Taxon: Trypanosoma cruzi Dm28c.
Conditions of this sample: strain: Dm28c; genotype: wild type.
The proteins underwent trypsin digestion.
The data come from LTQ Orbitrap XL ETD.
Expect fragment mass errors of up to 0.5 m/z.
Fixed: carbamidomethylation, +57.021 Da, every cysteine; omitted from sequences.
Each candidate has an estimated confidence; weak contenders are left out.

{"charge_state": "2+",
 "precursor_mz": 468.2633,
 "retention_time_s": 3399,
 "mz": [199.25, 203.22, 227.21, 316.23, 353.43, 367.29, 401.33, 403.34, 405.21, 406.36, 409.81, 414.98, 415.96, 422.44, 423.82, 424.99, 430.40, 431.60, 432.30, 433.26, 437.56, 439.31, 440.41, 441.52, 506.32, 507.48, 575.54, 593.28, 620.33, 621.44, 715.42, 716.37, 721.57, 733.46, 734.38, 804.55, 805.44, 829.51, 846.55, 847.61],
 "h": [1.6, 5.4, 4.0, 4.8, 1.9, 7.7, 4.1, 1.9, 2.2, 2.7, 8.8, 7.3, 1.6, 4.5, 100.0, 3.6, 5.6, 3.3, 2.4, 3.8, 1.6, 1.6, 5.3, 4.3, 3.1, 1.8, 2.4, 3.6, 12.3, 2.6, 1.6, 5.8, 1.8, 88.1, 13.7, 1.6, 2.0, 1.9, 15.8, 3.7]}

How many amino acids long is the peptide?
Residue count: 8.

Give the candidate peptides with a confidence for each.
1) ITQYNLLA	99%

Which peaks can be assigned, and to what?
y2 at 203.22, y3 at 316.23, y4 at 430.40, b4 at 506.32, b5 at 620.33, b5 isotope at 621.44, b6-H2O at 715.42, b6-NH3 at 716.37, b6 at 733.46, b6 isotope at 734.38, y7-NH3 at 805.44, b7-NH3 at 829.51, b7 at 846.55, b7 isotope at 847.61

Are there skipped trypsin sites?
None present.

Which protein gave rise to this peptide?
60S ribosomal protein L10 (ECC02_005312, A0A7J6Y4T4), residues 248 to 255; it is shared, with other genes numbering 1.

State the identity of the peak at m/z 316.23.
The peak at m/z 316.23 is the ion y3, which here means the last 3 residues (LLA), charge 1+.